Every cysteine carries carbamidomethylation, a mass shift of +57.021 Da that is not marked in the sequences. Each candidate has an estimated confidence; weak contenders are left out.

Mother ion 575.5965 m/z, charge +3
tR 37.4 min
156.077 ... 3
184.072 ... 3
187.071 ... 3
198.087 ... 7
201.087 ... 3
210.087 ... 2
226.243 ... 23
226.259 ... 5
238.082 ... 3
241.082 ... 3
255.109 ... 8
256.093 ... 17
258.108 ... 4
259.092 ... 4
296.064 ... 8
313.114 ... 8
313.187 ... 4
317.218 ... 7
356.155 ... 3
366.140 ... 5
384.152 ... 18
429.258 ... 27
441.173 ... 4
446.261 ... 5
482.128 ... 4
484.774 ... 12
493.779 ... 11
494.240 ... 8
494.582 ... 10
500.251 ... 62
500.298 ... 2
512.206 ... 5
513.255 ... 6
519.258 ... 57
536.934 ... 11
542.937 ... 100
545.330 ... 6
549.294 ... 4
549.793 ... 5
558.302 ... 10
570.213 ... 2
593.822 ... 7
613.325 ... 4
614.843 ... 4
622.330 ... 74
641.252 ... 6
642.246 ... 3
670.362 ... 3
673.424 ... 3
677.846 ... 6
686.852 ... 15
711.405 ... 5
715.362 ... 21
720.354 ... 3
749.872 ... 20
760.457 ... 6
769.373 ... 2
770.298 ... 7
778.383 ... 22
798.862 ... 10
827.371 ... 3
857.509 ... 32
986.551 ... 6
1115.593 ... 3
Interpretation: AGS[+79.9663]GEGAEEPSKVEGLK [almost certain, 99%]
Monoisotopic mass: 1723.7666 Da
Mass error: +0.6 ppm
Explained intensity: 67%
Bonds covered: 14 of 16
Precursor neutral mass: 1723.768 Da
Order not fixed by the main ion series: G15-K17
Interpreted peaks: 187.071 -> internal-GE, 198.087 -> b3-98, 201.087 -> internal-AE, 241.082 -> internal-EE-18, 255.109 -> b4-98, 258.108 -> internal-EGA, 259.092 -> internal-EE, 296.064 -> b3, 313.187 -> internal-PSK, 317.218 -> y3, 384.152 -> b5-98, 429.258 -> y8(2+), 441.173 -> b6-98, 446.261 -> y4, 482.128 -> b5, 484.774 -> y9-18(2+), 493.779 -> y9(2+), 512.206 -> b7-98, 542.937 -> p-98(3+), 545.330 -> y5, 549.294 -> y10-18(2+), 549.793 -> y10-17(2+), 558.302 -> y10(2+), 593.822 -> y11(2+), 613.325 -> y12-18(2+), 622.330 -> y12(2+), 641.252 -> b8-98, 673.424 -> y6, 677.846 -> y13-18(2+), 686.852 -> y13(2+), 715.362 -> y14(2+), 749.872 -> y15-98(2+), 760.457 -> y7, 770.298 -> b9-98, 778.383 -> y16-98(2+), 798.862 -> y15(2+), 827.371 -> y16(2+), 857.509 -> y8, 986.551 -> y9, 1115.593 -> y10

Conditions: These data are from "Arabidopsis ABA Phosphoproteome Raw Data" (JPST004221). Sample source (organism): Arabidopsis thaliana. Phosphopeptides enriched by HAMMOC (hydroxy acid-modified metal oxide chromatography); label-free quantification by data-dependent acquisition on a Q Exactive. Sample conditions: strain: Col-0; genotype: wild type; material: root; treatment: abscisic acid (ABA); dose: 50 µM; time: 0 min; extract: phosphopeptide enrichment (HAMMOC). Proteins were cut into peptides with trypsin. The measurements used Q Exactive as the mass spectrometer and HCD for fragmentation.